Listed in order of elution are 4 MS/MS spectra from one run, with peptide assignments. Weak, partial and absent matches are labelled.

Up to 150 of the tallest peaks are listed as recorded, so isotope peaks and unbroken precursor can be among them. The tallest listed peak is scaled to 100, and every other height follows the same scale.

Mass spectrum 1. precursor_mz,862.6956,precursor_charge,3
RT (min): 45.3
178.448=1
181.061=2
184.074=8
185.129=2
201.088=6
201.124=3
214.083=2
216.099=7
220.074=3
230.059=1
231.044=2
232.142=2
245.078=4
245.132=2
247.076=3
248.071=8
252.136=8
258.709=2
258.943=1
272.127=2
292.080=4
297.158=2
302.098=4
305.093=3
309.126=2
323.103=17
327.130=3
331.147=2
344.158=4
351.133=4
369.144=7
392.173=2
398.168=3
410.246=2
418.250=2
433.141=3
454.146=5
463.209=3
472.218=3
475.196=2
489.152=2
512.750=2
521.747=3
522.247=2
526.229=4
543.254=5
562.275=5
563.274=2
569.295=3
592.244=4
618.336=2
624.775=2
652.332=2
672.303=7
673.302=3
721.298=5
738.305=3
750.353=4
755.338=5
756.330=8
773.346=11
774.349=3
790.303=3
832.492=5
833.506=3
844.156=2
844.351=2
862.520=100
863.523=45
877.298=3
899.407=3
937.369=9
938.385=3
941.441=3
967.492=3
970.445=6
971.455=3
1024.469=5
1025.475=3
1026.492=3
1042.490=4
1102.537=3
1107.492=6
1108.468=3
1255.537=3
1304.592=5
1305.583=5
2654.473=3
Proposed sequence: TNQQAETPATVAESQDEGC(cam)LMC(cam)SG via the M+2 peak (confidence 90%)
Labelled peaks:
323.10,y3+
454.15,y4+
216.10,b2+
344.16,b3+
472.22,b4+
543.25,b5+
672.30,b6+
773.35,b7+
941.44,b9+
1042.49,b10+
305.09,y3-H2O+
327.13,b3-NH3+
526.23,b5-NH3+
755.34,b7-H2O+
1024.47,b10-H2O+
302.10,DEG internal
331.15,GC(cam)L internal
569.30,PATVAE internal
673.30,b6+ iso1
774.35,b7+ iso1
1025.48,b10-H2O+ iso1

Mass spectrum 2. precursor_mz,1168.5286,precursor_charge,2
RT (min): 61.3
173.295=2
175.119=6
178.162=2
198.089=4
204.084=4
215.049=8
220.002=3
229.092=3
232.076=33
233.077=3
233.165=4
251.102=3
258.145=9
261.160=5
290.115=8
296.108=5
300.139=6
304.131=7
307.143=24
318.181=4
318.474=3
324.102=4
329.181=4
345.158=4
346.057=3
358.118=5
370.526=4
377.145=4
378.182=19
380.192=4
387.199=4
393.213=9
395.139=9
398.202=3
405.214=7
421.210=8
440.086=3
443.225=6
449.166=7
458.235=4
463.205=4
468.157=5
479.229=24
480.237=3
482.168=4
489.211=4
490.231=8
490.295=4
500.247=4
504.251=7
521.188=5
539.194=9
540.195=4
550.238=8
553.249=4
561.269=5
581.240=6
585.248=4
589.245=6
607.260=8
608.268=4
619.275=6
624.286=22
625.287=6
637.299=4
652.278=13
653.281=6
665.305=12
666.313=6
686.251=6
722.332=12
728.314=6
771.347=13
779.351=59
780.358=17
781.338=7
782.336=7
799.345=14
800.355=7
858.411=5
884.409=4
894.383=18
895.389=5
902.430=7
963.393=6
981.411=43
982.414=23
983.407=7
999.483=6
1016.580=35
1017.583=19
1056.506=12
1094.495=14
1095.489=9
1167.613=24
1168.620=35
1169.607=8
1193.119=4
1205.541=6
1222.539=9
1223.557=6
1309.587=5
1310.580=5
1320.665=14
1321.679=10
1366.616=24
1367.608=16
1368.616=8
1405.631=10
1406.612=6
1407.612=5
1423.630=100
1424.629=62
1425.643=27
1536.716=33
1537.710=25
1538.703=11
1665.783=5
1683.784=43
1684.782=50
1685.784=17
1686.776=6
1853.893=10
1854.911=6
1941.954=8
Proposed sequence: AC(cam)YSGIFIGGSQISDGGWTAC(cam)K via the M+1 peak (confidence 99%)
Labelled peaks:
307.14,y2+
378.18,y3+
479.23,y4+
665.31,y5+
722.33,y6+
779.35,y7+
894.38,y8+
981.41,y9+
1094.50,y10+
1309.59,y12+
1366.62,y13+
1423.63,y14+
1536.72,y15+
1683.78,y16+
1853.89,y18+
232.08,b2+
395.14,b3+
482.17,b4+
539.19,b5+
652.28,b6+
799.35,b7+
290.12,y2-NH3+
963.39,y9-H2O+
1405.63,y14-H2O+
1406.61,y14-NH3+
1665.78,y16-H2O+
521.19,b5-H2O+
781.34,b7-H2O+
624.29,a6+
771.35,a7+
233.17,IF-CO internal
251.10,YS internal
258.15,SGI internal
261.16,IF internal
296.11,C(cam)Y-CO internal
318.18,GIF internal
324.10,C(cam)Y internal
329.18,SQI internal
345.16,GWT internal
405.21,SGIF internal
421.21,YSGI internal
468.16,C(cam)YSG internal
233.08,b2+ iso1
540.20,b5+ iso1
625.29,a6+ iso1
653.28,b6+ iso1
666.31,y5+ iso1
780.36,y7+ iso1
782.34,b7-H2O+ iso1
800.36,b7+ iso1
895.39,y8+ iso1
982.41,y9+ iso1
1095.49,y10+ iso1
1310.58,y12+ iso1
1367.61,y13+ iso1
1368.62,y13+ iso2
1407.61,y14-NH3+ iso1
1424.63,y14+ iso1
1425.64,y14+ iso2
1537.71,y15+ iso1
1538.70,y15+ iso2
1684.78,y16+ iso1
1685.78,y16+ iso2
1686.78,y16+ iso3
1854.91,y18+ iso1

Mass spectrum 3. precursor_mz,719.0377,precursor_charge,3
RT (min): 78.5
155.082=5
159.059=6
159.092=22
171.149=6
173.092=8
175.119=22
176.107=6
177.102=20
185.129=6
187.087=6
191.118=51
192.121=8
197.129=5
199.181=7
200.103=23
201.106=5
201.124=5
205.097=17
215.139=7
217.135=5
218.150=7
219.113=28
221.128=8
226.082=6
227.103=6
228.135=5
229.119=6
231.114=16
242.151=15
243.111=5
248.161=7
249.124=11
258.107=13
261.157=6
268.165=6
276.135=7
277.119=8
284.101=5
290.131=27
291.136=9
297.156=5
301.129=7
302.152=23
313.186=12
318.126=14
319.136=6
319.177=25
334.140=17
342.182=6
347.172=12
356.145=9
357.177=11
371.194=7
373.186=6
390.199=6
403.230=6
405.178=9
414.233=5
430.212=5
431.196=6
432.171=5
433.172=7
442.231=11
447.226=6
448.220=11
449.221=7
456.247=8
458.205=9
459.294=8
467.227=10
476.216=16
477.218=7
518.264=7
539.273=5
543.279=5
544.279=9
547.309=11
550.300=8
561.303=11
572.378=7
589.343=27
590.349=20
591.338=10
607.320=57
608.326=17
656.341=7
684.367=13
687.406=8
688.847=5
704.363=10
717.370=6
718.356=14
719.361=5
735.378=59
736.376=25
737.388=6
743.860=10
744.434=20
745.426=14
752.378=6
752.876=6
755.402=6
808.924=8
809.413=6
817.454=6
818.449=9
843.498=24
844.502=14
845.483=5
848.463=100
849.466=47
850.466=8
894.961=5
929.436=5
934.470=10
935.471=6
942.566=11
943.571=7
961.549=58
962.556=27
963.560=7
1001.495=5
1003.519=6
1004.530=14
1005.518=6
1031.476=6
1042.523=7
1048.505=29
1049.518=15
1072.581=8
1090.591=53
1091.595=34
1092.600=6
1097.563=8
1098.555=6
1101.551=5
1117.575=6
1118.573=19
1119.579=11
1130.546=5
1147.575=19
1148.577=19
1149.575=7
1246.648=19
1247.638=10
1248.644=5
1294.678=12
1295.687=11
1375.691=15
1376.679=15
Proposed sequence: AFFTALQEVVNSYHSEIAK via the M+1 peak (confidence 99%)
Labelled peaks:
218.15,y2+
547.31,y5+
684.37,y6+
934.47,y8+
1048.51,y9+
1147.58,y10+
1246.65,y11+
1375.69,y12+
752.38,y13++
808.92,y14++
894.96,y16++
219.11,b2+
467.23,b4+
201.12,y2-NH3+
1031.48,y9-NH3+
1130.55,y10-NH3+
743.86,y13-NH3++
191.12,a2+
192.12,a2+ iso1
752.88,y13++ iso1
935.47,y8+ iso1
1148.58,y10+ iso1
1149.58,y10+ iso2

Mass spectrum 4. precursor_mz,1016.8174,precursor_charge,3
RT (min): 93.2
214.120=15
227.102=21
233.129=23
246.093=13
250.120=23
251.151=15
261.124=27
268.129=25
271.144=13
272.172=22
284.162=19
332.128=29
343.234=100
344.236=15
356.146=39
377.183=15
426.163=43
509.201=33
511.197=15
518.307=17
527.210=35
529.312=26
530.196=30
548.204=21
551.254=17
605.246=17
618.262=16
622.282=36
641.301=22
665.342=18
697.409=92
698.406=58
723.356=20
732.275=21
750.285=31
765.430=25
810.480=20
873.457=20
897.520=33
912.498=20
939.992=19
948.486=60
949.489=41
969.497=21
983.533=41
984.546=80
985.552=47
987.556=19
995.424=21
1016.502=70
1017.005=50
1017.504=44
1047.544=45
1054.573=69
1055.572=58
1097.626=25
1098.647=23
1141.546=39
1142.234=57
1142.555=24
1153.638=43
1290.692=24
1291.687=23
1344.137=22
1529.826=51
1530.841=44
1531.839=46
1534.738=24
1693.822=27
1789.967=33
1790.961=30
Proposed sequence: ESMEAMAMVN(deam)YPYPTSFLSSLPAWPVK via the M+1 peak (confidence 70%); or ESMEAMAMVNYPYPTSFLSSLPAWPVK via the M+2 peak (confidence 20%)
The 1 Da shift has two readings: isotope or deamidation.
Labelled peaks, taking the likeliest candidate:
343.23,y3+
529.31,y4+
697.41,y6+
810.48,y7+
897.52,y8+
984.55,y9+
1097.63,y10+
1529.83,y14+
765.43,y14++
1789.97,y16+
548.20,b5+
750.29,b7+
530.20,b5-H2O+
732.28,b7-H2O+
332.13,MEA internal
344.24,y3+ iso1
698.41,y6+ iso1
985.55,y9+ iso1
1530.84,y14+ iso1
1531.84,y14+ iso2
1790.96,y16+ iso1

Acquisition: Apparently 1 µg total protein injected on a Q Exactive with a 12 cm column at room temperature; acetic acid may have been used in extraction. Proteins were proteolysed with trypsin. Tandem mass spectra were obtained by HCD.